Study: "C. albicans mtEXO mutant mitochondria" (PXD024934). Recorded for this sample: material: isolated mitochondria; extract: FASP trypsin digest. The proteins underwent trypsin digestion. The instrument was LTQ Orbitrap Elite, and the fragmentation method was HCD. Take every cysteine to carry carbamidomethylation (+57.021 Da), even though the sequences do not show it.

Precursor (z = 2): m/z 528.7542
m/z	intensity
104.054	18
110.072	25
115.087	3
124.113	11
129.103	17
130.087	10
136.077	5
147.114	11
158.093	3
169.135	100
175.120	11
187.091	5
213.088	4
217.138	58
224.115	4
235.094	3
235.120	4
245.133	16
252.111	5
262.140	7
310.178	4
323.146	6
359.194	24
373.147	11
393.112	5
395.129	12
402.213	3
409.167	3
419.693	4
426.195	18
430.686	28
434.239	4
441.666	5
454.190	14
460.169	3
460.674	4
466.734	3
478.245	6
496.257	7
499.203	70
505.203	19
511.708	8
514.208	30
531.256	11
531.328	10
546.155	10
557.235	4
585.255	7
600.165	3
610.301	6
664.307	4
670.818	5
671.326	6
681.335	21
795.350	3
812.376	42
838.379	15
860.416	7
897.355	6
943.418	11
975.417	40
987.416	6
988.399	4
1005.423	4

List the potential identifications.
LMMANHPDK (secure, 99%)

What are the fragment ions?
a2 at 217.138; y7 at 812.376; immonium H at 110.072; y3 at 359.194; y6 at 681.335; immonium M at 104.054; y1-H2O at 129.103; b2 at 245.133; internal MANH at 454.190; y1 at 147.114; y8 at 943.418; y1-NH3 at 130.087; y2 at 262.140; y4 at 496.257; y4-H2O at 478.245; internal ANH at 323.146; y5 at 610.301; y6-NH3 at 664.307; y7-NH3 at 795.350